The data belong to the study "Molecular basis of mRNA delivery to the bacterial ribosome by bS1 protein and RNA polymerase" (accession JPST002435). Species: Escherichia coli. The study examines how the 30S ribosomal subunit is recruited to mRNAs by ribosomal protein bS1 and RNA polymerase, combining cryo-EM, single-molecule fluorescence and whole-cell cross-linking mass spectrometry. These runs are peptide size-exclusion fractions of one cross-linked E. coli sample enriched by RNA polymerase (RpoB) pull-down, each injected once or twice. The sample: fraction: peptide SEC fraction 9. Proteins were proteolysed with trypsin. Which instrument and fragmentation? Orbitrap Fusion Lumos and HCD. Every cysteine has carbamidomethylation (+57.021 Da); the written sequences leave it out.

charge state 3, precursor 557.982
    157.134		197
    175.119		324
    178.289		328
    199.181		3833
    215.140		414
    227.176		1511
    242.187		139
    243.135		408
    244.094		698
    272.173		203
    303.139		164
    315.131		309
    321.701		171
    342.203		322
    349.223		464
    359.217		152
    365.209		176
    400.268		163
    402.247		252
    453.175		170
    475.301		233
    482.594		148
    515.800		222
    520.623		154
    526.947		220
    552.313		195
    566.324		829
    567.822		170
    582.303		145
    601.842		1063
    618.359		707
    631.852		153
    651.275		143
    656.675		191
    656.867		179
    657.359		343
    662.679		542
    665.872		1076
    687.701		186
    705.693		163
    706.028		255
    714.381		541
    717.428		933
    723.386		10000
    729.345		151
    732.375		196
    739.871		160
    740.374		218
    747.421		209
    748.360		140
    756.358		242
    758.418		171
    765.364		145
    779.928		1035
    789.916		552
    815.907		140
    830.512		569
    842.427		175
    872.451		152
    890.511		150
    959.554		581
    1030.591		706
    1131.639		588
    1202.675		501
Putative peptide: LIDQATAEIVE[+14.0157]TAKR [90%]
Molecular formula: C72H126N20O25
Bonds covered: 12 of 14
Protein's organism: Escherichia coli
Fragment ions:
y13 2+	723.386
a2	199.181
b2	227.176
y12 2+	665.872
y11 2+	601.842
y14 2+	779.928
y6	717.428
y10 2+	566.324
y5	618.359
y9	1030.591
internal DQ	244.094
y10	1131.639
y8	959.554
y7	830.512
y13-H2O 2+	714.381
y11	1202.675
internal EI-CO	215.140
internal EI	243.135
y12-NH3 2+	657.359
y1	175.119
b3	342.203
internal DQA	315.131
y4	475.301
y9 2+	515.800
y12-H2O 2+	656.867
b8	842.427
y6 2+	359.217
y13 3+	482.594